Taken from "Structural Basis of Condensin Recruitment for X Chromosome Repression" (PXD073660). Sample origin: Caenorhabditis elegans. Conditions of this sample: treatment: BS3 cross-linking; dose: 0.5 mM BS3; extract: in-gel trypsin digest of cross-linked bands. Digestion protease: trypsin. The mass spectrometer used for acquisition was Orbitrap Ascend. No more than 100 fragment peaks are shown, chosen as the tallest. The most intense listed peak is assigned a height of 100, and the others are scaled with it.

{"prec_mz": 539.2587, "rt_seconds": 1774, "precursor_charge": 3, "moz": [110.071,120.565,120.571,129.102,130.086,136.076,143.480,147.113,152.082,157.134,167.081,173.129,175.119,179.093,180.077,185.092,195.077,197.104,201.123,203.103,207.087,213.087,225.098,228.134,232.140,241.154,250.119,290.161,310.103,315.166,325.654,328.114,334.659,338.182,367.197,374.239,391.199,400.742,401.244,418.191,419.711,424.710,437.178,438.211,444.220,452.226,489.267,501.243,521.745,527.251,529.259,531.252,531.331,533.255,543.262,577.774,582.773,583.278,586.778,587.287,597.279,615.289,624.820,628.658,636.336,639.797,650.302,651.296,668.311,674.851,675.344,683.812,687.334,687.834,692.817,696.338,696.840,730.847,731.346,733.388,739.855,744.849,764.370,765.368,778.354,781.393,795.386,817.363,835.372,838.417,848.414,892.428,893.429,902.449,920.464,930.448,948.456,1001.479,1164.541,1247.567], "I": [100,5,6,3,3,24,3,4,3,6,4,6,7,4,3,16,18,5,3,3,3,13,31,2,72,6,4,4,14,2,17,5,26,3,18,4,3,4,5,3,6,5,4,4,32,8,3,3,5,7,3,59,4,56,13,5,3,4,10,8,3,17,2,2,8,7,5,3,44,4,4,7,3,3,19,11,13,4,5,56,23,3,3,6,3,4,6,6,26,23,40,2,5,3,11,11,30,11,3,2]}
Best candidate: HSLNYYGIHSPDGR
Match confidence: firm
Formula: C71H102N22O22 | Monoisotopic mass: 1614.7539 Da | Bonds covered: 12 of 13 | Protein match: Condensin complex subunit dpy-26 (dpy-26, G5EGE9) | Protein positions: 284-297 | Precursor neutral mass: 1614.754 Da | Specificity: one end was not made by the enzyme | Residues whose order the peaks leave open: P11-D12
Fragment annotation: y1 = 175.119, y2 = 232.140, y4 = 444.220, y5 = 531.252, y6 = 668.311, y6^2 = 334.659, y7 = 781.393, y7^2 = 391.199, y8 = 838.417, y8^2 = 419.711, y9 = 1001.479, y9^2 = 501.243, y10 = 1164.541, y10^2 = 582.773, y11^2 = 639.797, y12^2 = 696.338, y13^2 = 739.855, b2 = 225.098, b3 = 338.182, b4 = 452.226, b5 = 615.289, b6 = 778.354, b7 = 835.372, b7^2 = 418.191, b8 = 948.456, b9^2 = 543.262, b10^2 = 586.778, b12^2 = 692.817, y6-18 = 650.302, y6-18^2 = 325.654, y7-17 = 764.370, y12-18^2 = 687.334, y13-18^2 = 730.847, y13-17^2 = 731.346, b2-18 = 207.087, b5-18 = 597.279, b7-18 = 817.363, b8-18 = 930.448, b10-18^2 = 577.774, b12-18^2 = 683.812, a2 = 197.104, a8 = 920.464, precursor-18^3 = 533.255, internal-SP-18 = 167.081, internal-SL-28 = 173.129, internal-SP = 185.092, internal-SL = 201.123, internal-PD = 213.087, internal-LN = 228.134, internal-SLN = 315.166, internal-HSPD = 437.178, Imm-H = 110.071, Imm-Y = 136.076, y10^2 isotope = 583.278, y12-18^2 isotope = 687.834, y12^2 isotope = 696.840